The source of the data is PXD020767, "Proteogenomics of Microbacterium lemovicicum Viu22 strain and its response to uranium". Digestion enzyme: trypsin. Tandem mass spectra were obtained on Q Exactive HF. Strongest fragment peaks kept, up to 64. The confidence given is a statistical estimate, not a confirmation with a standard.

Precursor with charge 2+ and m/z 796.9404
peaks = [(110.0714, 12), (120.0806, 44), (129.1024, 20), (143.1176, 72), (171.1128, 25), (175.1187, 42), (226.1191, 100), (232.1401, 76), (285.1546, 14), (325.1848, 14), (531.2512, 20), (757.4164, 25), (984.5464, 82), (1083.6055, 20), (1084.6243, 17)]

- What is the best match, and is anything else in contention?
  - GINPQVGAVLLSPDGR | high

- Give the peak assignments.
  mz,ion
175.1187,y1 +R
232.1401,y2 +G
531.2512,y5 +SPD
757.4164,y7 +LL
984.5464,y10 +GAV
1083.6055,y11 +V
171.1128,b2 +GI
285.1546,b3 +N
143.1176,a2
226.1191,int. PQ
325.1848,int. INP

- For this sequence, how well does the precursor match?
  m/z calculated: 796.9414. Resulting error: -1.2 ppm.